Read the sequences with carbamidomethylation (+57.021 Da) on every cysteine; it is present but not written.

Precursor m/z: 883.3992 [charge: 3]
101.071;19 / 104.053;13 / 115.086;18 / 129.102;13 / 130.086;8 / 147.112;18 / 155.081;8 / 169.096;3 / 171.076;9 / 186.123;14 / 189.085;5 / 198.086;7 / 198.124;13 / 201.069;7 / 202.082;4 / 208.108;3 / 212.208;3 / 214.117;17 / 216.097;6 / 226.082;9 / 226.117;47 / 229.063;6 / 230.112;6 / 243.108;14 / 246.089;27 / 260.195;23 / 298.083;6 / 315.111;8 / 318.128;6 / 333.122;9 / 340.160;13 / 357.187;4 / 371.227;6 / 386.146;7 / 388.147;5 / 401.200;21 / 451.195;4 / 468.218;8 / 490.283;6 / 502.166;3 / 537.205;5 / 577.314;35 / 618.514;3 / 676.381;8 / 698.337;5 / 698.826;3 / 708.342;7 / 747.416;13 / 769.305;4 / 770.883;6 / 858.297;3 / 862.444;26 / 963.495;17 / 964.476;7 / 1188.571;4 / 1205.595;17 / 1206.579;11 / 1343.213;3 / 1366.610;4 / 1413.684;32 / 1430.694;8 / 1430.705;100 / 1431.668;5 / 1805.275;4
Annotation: 147.112 -> y1, 260.195 -> y2, 490.283 -> y4, 577.314 -> y5, 676.381 -> y6, 747.416 -> y7, 862.444 -> y8, 963.495 -> y9, 1205.595 -> y11, 1430.705 -> y13, 246.089 -> b2, 333.122 -> b3, 129.102 -> y1-H2O, 130.086 -> y1-NH3, 371.227 -> y3-H2O, 1188.571 -> y11-NH3, 1413.684 -> y13-NH3, 770.883 -> y14-H2O 2+, 229.063 -> b2-NH3, 315.111 -> b3-H2O, 386.146 -> b4-H2O, 858.297 -> b8-NH3, 171.076 -> int(ST-H2O), 189.085 -> int(ST), 198.086 -> int(NT-H2O), 198.124 -> int(QP-CO), 202.082 -> int(NS), 216.097 -> int(NT), 226.117 -> int(QP), 230.112 -> int(TQ), 243.108 -> int(NQ), 318.128 -> int(STE), 340.160 -> int(PQN), 388.147 -> int(NSAD), 468.218 -> int(QPQN), 101.071 -> imm(Q), 104.053 -> imm(M)
Match: MNSADNNQNTQPQNQTDAVSTELK (prob. 99%)
PTMs: none
Molecular formula: C104H170N34O45S
Error: -0.8 ppm
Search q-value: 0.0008
Order not fixed by the main ion series: M1-N2, A4-Q11, P12-Q13, N14-Q15, T21-E22

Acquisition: The sample was digested using trypsin. Measured on Q Exactive. Charge deconvolution was applied to those fragments whose charge was readable.